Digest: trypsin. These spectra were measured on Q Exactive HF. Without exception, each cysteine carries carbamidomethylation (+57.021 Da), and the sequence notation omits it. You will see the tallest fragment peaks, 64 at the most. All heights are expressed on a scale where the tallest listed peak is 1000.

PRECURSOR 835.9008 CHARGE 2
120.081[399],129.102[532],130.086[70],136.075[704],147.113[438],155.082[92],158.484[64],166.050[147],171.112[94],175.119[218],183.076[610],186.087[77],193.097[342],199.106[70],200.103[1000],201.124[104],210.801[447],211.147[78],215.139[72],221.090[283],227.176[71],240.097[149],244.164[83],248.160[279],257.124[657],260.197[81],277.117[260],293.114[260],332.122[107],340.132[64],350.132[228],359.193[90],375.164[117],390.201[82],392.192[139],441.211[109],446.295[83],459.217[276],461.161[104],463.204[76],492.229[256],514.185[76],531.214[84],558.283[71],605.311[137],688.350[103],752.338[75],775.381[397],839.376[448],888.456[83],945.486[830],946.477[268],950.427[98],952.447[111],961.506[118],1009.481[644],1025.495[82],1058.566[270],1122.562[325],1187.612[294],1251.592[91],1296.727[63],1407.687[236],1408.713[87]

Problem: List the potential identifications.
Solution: AQGYEIGISM(+15.99)LDETK
P(correct): 99%
Could also be: none in contention

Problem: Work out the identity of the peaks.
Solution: y1 147.113, y2 248.160, y4 492.229, y5 605.311, y6 752.338, y7 839.376, y8 952.447, y9 1009.481, y10 1122.562, y11 1251.592, b2 200.103, b3 257.124, y1-H2O 129.102, y1-NH3 130.086, y3-H2O 359.193, y6-CH4SO 688.350, y7-CH4SO 775.381, y8-CH4SO 888.456, y9-CH4SO 945.486, y10-CH4SO 1058.566, y11-CH4SO 1187.612, y13-CH4SO 1407.687, b2-NH3 183.076, b3-NH3 240.097, b5-H2O 531.214, int. IG 171.112, int. QG 186.087, int. GY-CO 193.097, int. IS 201.124, int. GY 221.090, int. YE 293.114, int. GYE-H2O 332.122, int. GYE 350.132, imm. Y 136.075, y9-CH4SO M+1 946.477, y13-CH4SO M+1 1408.713

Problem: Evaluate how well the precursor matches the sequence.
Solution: Using the theoretical m/z of 835.9007, one obtains an error of +0.1 ppm.

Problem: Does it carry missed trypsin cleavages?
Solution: None present.

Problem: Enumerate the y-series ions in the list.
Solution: y1, y2, y4, y5, y6, y7, y8, y9, y10 and y11.